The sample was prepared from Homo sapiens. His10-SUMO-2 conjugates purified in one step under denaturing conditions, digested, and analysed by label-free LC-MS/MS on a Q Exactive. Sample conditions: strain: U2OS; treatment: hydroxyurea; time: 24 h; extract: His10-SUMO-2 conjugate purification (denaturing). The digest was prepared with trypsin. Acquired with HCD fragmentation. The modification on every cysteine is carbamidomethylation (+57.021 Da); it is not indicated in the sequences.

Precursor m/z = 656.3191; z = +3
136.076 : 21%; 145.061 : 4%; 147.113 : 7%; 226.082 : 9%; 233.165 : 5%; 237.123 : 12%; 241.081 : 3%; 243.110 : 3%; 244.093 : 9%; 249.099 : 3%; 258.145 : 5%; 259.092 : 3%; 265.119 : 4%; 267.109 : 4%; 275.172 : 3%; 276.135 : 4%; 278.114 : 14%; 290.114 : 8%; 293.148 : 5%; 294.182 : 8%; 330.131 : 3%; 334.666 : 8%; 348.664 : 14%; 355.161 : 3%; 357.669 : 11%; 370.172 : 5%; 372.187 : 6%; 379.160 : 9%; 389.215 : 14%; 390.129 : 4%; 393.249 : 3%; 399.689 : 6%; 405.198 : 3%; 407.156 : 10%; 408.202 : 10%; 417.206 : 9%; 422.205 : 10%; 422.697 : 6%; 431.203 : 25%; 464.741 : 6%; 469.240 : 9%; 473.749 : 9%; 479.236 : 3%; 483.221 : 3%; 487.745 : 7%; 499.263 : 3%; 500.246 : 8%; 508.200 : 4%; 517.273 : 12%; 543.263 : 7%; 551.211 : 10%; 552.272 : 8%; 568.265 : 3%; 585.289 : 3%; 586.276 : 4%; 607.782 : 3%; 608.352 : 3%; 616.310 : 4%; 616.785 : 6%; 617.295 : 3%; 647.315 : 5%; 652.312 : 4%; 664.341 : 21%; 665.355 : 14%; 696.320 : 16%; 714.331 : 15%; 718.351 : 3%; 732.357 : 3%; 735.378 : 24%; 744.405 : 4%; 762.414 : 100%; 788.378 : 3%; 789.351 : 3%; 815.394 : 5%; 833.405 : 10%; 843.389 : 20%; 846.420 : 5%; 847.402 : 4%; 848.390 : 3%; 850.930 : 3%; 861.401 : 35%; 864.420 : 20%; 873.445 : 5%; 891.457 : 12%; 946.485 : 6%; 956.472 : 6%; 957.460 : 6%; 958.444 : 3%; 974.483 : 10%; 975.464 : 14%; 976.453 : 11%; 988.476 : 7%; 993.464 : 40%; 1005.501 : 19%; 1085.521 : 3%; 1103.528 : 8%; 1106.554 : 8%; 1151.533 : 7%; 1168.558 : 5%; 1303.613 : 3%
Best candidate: EHRYQFLEEAFQNQK
Chance of being right: 0.50
Alternative assignments: EHRYQFIEEAFQNQK (0.50)
Leucine and isoleucine cannot be told apart here.
Observed mass: 1965.935 Da
Annotated peaks under the best match: {"136.076": "Y immonium", "147.113": "y1", "241.081": "internal-EE-H2O", "243.110": "internal-QN", "249.099": "b2-H2O", "258.145": "y2-NH3", "259.092": "internal-EE", "267.109": "b2", "275.172": "y2", "276.135": "internal-QF", "330.131": "internal-EEA", "348.664": "b5-H2O^2+", "357.669": "b5^2+", "372.187": "y3-NH3", "389.215": "y3", "405.198": "b3-H2O", "431.203": "b6^2+", "479.236": "b7-NH3^2+", "487.745": "b7^2+", "499.263": "y4-H2O", "500.246": "y4-NH3", "517.273": "y4", "543.263": "b8-H2O^2+", "552.272": "b8^2+", "568.265": "b4-H2O", "585.289": "internal-HRYQ", "586.276": "b4", "607.782": "b9-H2O^2+", "616.785": "b9^2+", "647.315": "y5-NH3", "652.312": "b10^2+", "664.341": "y5", "696.320": "b5-H2O", "714.331": "b5", "718.351": "y6-NH3", "735.378": "y6", "833.405": "a6", "843.389": "b6-H2O", "847.402": "y7-NH3", "850.930": "y13^2+", "861.401": "b6", "864.420": "y7", "946.485": "a7", "956.472": "b7-H2O", "957.460": "b7-NH3", "974.483": "b7", "993.464": "y8", "1085.521": "b8-H2O", "1103.528": "b8", "1106.554": "y9", "1303.613": "b10"}